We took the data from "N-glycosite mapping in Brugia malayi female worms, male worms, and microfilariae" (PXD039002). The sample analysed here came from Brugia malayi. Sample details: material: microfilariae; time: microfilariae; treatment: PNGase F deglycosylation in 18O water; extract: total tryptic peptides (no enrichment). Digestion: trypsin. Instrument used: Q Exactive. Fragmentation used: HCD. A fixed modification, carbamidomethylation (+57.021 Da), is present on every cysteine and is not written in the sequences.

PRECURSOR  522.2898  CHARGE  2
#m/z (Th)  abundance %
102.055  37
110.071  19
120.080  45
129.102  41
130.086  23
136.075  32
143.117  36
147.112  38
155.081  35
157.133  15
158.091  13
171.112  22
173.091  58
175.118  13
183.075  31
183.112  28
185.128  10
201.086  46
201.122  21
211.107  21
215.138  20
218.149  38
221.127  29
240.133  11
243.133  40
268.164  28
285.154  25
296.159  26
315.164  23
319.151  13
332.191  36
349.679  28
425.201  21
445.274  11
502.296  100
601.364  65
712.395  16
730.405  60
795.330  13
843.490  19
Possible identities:
#1 EAIEVGLNAK - almost certain, 99%
Modifications: none
Theoretical neutral mass: 1042.5659 Da
Explained intensity: 72%
Backbone bonds with an ion: 8 of 9
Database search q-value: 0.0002
From protein: Multifunctional fusion protein (Bma-alh-6, A0A0J9Y7J2)
Location: 111-120
Taxon: Brugia malayi
Precursor neutral mass: 1042.565 Da
Order taken from the database: E1-A2
Explained peaks: 102.055 a1 | 129.102 y1-H2O | 130.086 y1-NH3 | 143.117 int. GL-CO | 147.112 y1 | 157.133 int. AI-CO | 171.112 int. GL | 173.091 a2 | 183.075 b2-H2O | 185.128 int. AI | 201.086 b2 | 201.122 y2-NH3 | 215.138 int. IE-CO | 218.149 y2 | 243.133 int. IE | 285.154 int. GLN | 296.159 b3-H2O | 315.164 y3-NH3 | 332.191 y3 | 425.201 b4-H2O | 445.274 y4 | 502.296 y5 | 601.364 y6 | 730.405 y7 | 843.490 y8